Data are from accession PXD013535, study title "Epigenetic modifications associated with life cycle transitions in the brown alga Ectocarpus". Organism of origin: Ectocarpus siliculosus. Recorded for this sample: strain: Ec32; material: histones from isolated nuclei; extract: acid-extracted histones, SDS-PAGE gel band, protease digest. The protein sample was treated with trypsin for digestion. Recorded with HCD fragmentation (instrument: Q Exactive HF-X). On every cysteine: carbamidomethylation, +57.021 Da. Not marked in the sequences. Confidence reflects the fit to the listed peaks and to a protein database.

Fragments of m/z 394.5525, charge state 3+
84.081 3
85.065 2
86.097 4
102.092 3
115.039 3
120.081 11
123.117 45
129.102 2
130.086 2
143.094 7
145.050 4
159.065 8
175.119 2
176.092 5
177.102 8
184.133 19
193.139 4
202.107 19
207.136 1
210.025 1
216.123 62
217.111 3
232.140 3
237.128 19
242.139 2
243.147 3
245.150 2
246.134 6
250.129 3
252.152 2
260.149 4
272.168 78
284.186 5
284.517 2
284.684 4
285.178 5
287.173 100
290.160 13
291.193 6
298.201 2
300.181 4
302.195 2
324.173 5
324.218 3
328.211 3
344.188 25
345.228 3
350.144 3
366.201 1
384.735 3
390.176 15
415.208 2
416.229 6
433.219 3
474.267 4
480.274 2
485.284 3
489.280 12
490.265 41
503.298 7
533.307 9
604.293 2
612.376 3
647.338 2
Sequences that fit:
  GFTRFVEIGR [confident]
Modifications: none; Molecular formula: C54H84N16O14; Matched intensity: 24%; Bond coverage: 6 of 9; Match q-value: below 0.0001; Protein: Large ribosomal subunit protein eL14 domain-containing protein (Esi_0118_0023, D7FI71); Location: 2-11; Protein's organism: Ectocarpus siliculosus
Ion assignments: L/I immonium (86.097); F immonium (120.081); y1 (175.119); a2 (177.102); y2 (232.140); y5++ (287.173); y3 (345.228); y4 (474.267); y8-H2O++ (480.274); y8++ (489.280)